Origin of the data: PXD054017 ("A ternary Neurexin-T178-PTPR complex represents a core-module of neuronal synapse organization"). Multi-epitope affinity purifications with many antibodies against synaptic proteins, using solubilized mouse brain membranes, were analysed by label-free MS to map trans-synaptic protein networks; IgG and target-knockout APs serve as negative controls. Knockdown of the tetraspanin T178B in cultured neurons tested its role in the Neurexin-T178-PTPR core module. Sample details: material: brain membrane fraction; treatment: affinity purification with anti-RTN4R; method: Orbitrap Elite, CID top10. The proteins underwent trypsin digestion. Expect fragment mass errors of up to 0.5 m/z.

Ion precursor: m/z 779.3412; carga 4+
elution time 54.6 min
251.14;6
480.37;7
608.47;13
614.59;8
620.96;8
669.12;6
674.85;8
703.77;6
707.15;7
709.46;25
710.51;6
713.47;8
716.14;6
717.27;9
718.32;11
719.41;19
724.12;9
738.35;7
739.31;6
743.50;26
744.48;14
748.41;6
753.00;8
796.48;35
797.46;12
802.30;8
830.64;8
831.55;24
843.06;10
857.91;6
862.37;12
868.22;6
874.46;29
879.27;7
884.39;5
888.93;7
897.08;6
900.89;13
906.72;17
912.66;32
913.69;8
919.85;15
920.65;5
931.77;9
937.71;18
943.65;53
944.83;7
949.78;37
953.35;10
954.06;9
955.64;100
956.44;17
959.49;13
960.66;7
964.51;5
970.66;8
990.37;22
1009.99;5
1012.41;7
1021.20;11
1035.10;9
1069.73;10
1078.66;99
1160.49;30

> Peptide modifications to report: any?
Yes. Present: carbamidomethylation on C7.

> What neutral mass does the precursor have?
With 1.00728 as the proton mass, (m/z − 1.00728) × 4 = 3113.336 Da.

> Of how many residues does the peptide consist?
Its length is 26 residues.

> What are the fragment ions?
480.37: y4 | 608.47: y5 +Q | 709.46: y6 +T | 796.48: y7 +S | 959.49: y8 +Y | 716.14: y13^2+ | 857.91: y15^2+ +HF | 874.46: y22^3+ | 912.66: y23^3+ +D | 955.64: y24^3+ +E | 1009.99: y25^3+ +Y | 251.14: b2 +SY | 843.06: b13^2+ | 970.66: b16^2+ +PAS | 1021.20: b17^2+ +T | 1078.66: b18^2+ +D | 719.41: b18^3+ | 990.37: b25^3+ | 1069.73: b18-H2O^2+ | 710.51: y6 13C | 797.46: y7 13C | 960.66: y8 13C

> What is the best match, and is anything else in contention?
SYEDPYC(+57.02)DDRVHFPASTDYSTQYGLK
Certainty: confident, 99%

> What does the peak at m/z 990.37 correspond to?
The peak at m/z 990.37 belongs to b25^3+, i.e. the first 25 residues (SYEDPYCDDRVHFPASTDYSTQYGL), charge 3+.

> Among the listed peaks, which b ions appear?
b2, b13, b16, b17, b18 and b25.

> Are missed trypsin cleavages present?
The sequence shows 1: after R10.